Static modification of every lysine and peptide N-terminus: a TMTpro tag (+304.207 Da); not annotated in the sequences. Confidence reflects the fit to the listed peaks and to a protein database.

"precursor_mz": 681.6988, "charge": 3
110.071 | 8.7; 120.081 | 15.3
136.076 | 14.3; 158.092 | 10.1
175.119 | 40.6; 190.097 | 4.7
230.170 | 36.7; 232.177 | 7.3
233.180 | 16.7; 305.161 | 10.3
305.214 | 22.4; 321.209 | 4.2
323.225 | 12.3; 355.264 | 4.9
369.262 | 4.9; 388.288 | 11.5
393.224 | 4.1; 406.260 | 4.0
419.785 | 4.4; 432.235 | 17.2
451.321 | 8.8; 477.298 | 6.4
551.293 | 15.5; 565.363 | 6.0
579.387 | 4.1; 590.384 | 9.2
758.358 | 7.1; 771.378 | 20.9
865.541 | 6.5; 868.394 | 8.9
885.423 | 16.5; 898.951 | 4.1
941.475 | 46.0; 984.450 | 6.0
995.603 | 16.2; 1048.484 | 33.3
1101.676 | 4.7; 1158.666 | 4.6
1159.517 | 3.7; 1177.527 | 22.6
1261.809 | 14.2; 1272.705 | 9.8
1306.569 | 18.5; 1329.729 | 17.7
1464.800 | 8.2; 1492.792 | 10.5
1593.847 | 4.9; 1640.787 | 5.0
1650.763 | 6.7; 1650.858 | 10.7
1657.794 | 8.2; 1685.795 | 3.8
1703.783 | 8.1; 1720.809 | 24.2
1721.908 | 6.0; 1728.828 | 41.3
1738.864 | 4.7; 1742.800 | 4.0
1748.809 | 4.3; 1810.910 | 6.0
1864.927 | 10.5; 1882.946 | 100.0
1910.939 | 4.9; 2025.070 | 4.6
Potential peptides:
- KEEYNGYTGAFR, 99%
Measured neutral mass: 2042.075 Da; Peptide ends: one end was not made by the enzyme; Order not shown by the fragments: none
Ion assignments: 175.119 y1, 393.224 y3, 551.293 y5, 771.378 y7, 885.423 y8, 1048.484 y9, 1177.527 y10, 1306.569 y11, 369.262 b1++, 995.603 b3, 1158.666 b4, 1272.705 b5, 1329.729 b6, 1492.792 b7, 1593.847 b8, 1650.858 b9, 1721.908 b10, 158.092 y1-NH3, 305.161 y2-NH3, 432.235 y4-H2O, 868.394 y8-NH3, 1159.517 y10-H2O, 1464.800 a7, 120.081 Imm-F, 136.076 Imm-Y, 305.214 cleaved tag

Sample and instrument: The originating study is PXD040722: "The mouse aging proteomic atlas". The origin of the sample is Mus musculus. Recorded for this sample: strain: C57BL/6J; genotype: wild type; mixed in run: ages 6, 15, 24 and 30 months. Proteins were subjected to digestion with trypsin. Acquisition was done on Orbitrap Fusion Lumos.